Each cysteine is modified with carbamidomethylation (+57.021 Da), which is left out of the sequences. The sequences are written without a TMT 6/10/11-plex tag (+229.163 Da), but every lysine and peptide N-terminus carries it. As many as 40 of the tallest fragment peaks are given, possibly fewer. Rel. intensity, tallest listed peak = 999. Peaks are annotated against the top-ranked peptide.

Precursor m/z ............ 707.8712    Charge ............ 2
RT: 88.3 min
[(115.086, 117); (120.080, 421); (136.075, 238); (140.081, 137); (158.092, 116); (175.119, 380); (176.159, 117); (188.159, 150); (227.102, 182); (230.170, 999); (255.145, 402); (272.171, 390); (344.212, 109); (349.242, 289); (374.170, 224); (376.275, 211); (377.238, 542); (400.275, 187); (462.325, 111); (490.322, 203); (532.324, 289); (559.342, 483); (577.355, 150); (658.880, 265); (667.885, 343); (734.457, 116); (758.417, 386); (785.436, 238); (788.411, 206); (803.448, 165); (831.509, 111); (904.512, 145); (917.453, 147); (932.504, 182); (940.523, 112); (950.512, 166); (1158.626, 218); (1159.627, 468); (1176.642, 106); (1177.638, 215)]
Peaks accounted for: y1 +R at 175.119, y2 +P at 272.171, y4 +FI at 532.324, y6 +PE at 758.417, b1 +F at 377.238, b2 +L at 490.322, y1-17 at 158.092, y2-17 at 255.145, y8-98 at 940.523, b3-98 at 559.342, b5-98 at 785.436, b6-98 at 932.504, a1 at 349.242, a2 at 462.325, precursor-98^2 at 658.880, internal PE at 227.102, internal PEF at 374.170, F immonium at 120.080, cleaved tag at 230.170
Candidates, best first:
- FLS[Phospho]PEFIPR (prob. 99%)
PTMs: phosphorylation on S3 | Molecular formula: C62[13C]4H101N13[15N]O18P | Explained intensity: 62% | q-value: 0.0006 | From protein: Large ribosomal subunit protein bL19m (MRPL19, P49406) | Species: Homo sapiens | Stretches of unproven order: P4-E5, F6-I7

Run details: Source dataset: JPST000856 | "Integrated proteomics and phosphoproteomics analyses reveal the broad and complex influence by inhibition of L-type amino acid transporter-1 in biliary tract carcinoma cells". Species of origin: Homo sapiens. Four biliary tract cancer cell lines were treated with the LAT1-specific inhibitor JPH203 to examine changes in protein expression and phosphorylation signalling. Treated and control samples of each cell line were labelled with tandem mass tags and analysed as whole proteome and as IMAC-enriched phosphoproteome, each labelled set split into several fractions. The sample: strain: KKU-213; material: biliary tract cancer cells; extract: IMAC phosphopeptide enrichment. Enzyme: trypsin. Instrument used: Q Exactive.